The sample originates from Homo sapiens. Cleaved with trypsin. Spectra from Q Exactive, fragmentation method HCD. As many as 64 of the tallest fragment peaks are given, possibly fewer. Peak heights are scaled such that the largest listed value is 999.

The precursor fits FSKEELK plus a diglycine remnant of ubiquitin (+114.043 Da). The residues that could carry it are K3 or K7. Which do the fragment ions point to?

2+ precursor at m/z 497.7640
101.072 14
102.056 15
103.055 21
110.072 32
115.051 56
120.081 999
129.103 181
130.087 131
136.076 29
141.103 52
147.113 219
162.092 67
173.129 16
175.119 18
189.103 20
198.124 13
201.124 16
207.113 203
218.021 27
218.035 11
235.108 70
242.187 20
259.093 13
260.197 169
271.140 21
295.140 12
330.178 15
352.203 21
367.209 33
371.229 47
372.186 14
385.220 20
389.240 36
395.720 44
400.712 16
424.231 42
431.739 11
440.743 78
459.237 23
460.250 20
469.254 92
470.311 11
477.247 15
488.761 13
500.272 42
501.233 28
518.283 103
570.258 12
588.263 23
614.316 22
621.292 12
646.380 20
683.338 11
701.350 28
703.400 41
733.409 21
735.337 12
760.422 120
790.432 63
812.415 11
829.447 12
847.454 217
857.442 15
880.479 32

The observation of y1+ at 147.113, y2+ at 260.197 and y4+ at 518.283 is consistent with K3 and inconsistent with K7. site: K3 | peptide: FSK(gg)EELK.

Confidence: 99%
Interpreted peaks: 102.06 immonium E; 120.08 immonium F; 129.10 y1-H2O+; 130.09 y1-NH3+; 147.11 y1+; 207.11 a2+; 235.11 b2+; 242.19 y2-H2O+; 259.09 internal EE; 260.20 y2+; 330.18 internal SK(gg); 371.23 y3-H2O+; 372.19 internal K(gg)E; 389.24 y3+; 424.23 y6++; 459.24 b3-H2O+; 477.25 b3+; 488.76 precursor-H2O++; 500.27 y4-H2O+; 501.23 internal K(gg)EE; 518.28 y4+; 588.26 internal SK(gg)EE; 614.32 internal K(gg)EEL; 735.34 b5+; 760.42 y5+; 829.45 y6-H2O+; 847.45 y6+